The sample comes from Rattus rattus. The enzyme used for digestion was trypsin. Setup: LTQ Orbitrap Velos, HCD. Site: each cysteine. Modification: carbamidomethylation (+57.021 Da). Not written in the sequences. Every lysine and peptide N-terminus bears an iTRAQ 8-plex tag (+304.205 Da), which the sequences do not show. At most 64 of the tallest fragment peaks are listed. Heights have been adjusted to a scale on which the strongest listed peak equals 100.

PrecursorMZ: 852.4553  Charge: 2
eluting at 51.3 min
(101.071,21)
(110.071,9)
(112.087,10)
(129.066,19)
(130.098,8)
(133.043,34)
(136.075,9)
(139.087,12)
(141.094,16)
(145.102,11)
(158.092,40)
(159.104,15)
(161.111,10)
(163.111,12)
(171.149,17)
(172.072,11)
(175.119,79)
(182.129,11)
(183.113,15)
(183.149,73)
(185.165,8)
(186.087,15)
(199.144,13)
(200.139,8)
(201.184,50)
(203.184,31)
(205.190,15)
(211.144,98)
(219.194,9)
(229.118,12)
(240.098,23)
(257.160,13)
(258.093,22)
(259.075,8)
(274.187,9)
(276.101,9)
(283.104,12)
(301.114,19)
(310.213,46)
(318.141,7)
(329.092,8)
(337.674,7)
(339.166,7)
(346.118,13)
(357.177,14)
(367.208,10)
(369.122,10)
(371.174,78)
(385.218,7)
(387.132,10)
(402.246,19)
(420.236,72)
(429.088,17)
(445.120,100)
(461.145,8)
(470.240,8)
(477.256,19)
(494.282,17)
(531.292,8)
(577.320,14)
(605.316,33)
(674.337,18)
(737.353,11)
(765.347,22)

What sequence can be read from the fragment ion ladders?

Precursor m/z 852.4553, charge 2+, neutral mass 1702.896 Da.

y series from the C-terminal end, starting value H2O + H+ (19.018):
y1 175.119: +156.101 = R
y2 274.187: +99.068 = V
y3 402.246: +128.059 = Q
y4 531.292: +129.046 = E
Gap between the last y ion and the whole peptide (MH+): 1172.61 = a stretch that the mass alone does not identify

b series | from N-terminus | start H+ (1.007):
b1 420.236: +419.229 = D with the terminal +304.21
b2 477.256: +57.020 = G
b3 605.316: +128.060 = Q
b4 765.347: +160.031 = C(+57.02)

Across the two ladders, b 765.347 to the complement of y 531.292: 408.27 = a stretch that the mass alone does not identify

These steps get as far as DGQC[408.27]EQVR, leaving the gaps open.

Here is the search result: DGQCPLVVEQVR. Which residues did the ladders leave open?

- PLVV: calculated 408.274, observed 408.27
Whole peptide: calculated 1702.898 Da, measured 1702.896.

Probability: 0.99
Peak identities: immonium Q at 101.071, immonium R-17 at 112.087, immonium C(cam) at 133.043, y1-17 at 158.092, y1 at 175.119, y2-17 at 257.160, y2 at 274.187, int(PLV) at 310.213, int(VEQ-18) at 339.166, int(GQC) at 346.118, int(VEQ) at 357.177, int(CPL) at 371.174, y3-17 at 385.218, y3 at 402.246, b1 at 420.236, int(CPLV) at 470.240, b2 at 477.256, y4 at 531.292, a3 at 577.320, b3 at 605.316, a4 at 737.353, b4 at 765.347